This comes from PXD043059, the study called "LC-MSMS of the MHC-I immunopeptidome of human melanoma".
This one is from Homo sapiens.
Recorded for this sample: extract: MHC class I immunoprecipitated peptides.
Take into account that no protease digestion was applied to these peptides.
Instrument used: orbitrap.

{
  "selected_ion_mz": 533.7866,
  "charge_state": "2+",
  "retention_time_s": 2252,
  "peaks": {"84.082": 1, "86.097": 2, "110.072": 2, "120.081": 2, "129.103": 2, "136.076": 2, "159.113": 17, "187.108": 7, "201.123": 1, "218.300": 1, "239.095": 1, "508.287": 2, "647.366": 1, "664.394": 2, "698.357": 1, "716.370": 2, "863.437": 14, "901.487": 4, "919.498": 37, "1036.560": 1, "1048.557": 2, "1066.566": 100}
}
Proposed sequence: SVSERVSRF
Confidence in the match: 0.99
Calculated mass: 1065.5567 Da | Explained intensity: 73% | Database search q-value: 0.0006 | Protein's organism: Homo sapiens | Measured neutral mass: 1065.559 Da
Assigned peaks: 1066.566: prec; 159.113: a2; 863.437: y7-NH3; 187.108: b2; 901.487: b8; 508.287: y4; 664.394: y5; 120.081: immonium F; 647.366: y5-NH3